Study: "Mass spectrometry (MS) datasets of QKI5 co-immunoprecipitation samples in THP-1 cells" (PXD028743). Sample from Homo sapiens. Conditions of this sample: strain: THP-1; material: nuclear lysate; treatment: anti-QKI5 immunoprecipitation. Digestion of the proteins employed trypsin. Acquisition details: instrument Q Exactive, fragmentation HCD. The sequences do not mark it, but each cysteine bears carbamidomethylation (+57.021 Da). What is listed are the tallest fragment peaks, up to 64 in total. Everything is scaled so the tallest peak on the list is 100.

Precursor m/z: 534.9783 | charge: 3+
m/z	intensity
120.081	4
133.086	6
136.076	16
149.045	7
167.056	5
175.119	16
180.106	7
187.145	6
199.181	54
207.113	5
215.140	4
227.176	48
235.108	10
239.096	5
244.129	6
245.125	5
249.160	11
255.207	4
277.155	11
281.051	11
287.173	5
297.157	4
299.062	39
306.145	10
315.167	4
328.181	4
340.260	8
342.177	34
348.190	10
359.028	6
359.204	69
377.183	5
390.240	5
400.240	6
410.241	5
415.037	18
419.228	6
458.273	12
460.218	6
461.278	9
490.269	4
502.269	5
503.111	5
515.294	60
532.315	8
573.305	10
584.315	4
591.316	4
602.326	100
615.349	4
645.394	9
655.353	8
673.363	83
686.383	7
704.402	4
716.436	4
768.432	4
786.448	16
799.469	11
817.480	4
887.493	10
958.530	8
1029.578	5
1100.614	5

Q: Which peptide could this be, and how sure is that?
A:
  IIYLNSIQQLEIR, high

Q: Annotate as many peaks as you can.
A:
ion	m/z
y(1)+	175.119
y(6)+	786.448
y(9)+	1100.614
b(2)+	227.176
b(3)+	390.240
b(6)+	704.402
b(7)+	817.480
y(6)-H2O+	768.432
b(6)-H2O+	686.383
b(7)-H2O+	799.469
a(2)+	199.181
int(LNS-H2O)	297.157
int(LNS)	315.167
immonium Y	136.076

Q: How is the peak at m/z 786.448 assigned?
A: What appears at m/z 786.448 is y(6)+, namely the last 6 residues (QQLEIR), charge 1+.